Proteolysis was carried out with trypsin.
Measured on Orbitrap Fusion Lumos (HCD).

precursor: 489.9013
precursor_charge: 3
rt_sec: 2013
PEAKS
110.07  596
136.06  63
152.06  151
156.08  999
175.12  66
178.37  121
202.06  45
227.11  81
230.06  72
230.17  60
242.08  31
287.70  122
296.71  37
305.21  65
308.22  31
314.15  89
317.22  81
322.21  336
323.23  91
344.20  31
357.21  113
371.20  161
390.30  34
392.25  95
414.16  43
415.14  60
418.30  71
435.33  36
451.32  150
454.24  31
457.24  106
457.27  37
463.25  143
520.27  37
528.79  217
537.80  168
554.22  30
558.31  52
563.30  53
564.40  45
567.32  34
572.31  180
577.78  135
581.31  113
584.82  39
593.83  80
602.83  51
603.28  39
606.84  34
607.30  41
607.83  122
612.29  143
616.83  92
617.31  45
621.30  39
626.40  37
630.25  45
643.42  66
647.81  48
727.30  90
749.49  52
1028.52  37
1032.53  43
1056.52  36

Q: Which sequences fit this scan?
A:
#1 [+304.2071]-LRS[+79.9663]PSNDSAH | confident

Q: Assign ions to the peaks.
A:
mz,ion
156.08,y1
110.07,imm. H
322.21,b3-H3PO4++
528.79,b7-H3PO4++
572.31,b8-H3PO4++
371.20,b3++
612.29,b8-H2O++
463.25,b5++
577.78,b7++
287.70,b2++
607.83,b9-H3PO4++
457.24,precursor-H3PO4+++
727.30,y7
314.15,y3
227.11,y2
418.30,b1
643.42,b3-H3PO4
305.21,tag ion
647.81,b9-H2O++
630.25,y6
414.16,int PSND
621.30,b8++
520.27,b6++
390.30,a1
454.24,b5-H2O++

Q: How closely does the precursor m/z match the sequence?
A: The computed m/z is 489.9019; the error is therefore -1.3 ppm.

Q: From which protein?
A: Zinc finger CCCH domain-containing protein 13 (Zc3h13, E9Q784), residues 1271 to 1280.

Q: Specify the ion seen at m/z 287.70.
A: Peak at m/z 287.70, assigned b2++: the first 2 residues (LR), charge 2+.

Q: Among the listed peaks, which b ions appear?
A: b1, b2, b3, b5, b6, b7 and b8.